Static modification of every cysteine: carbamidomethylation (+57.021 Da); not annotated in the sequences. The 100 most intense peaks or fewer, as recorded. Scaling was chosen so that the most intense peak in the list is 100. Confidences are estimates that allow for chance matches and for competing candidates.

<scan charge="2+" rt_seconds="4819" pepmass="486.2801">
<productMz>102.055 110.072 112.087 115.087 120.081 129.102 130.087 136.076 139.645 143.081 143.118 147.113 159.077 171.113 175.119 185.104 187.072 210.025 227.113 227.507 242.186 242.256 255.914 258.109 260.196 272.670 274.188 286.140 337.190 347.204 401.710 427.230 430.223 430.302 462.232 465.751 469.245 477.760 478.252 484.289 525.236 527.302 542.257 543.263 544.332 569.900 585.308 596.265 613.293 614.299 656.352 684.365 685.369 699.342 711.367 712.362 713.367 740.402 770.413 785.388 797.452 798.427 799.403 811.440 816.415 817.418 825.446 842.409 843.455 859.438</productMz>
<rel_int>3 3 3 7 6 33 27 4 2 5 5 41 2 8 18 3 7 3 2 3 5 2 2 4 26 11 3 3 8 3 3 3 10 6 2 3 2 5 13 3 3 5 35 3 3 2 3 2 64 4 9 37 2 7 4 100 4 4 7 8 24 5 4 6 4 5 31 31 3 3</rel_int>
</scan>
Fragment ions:
y1 +K	147.113
y2 +L	260.196
y4 +AV	430.302
b1 +[+27.9949]-R	185.104
b3 +LE	427.230
b4 +D	542.257
b5 +A	613.293
b6 +V	712.362
b7 +L	825.446
y1-H2O	129.102
y1-NH3	130.087
y2-H2O	242.186
b5-NH3	596.265
a6	684.365
a7	797.452
AV-CO internal	143.118
DA-CO internal	159.077
AV internal	171.113
DA internal	187.072
DAV internal	286.140
imm(E)	102.055
imm(R-NH3)	112.087
b4 iso1	543.263
b5 iso1	614.299
a6 iso1	685.369
b6 iso1	713.367
Suggested sequence: [+27.9949]-RLEDAVLK, 85%; or another sequence or form, 15%
Modified residues: formylation on the N-terminus
Calculated monoisotopic mass: 970.5447 Da
Precursor error: +0.9 ppm
Bond coverage: 6 of 7
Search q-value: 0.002
Neutral mass: 970.546 Da
Residues whose order the peaks leave open: L2-E3

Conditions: Species of origin: Saccharomyces cerevisiae. Conditions of this sample: material: mitochondria. Enzyme used for proteolysis: trypsin. Recorded on Orbitrap Exploris 480.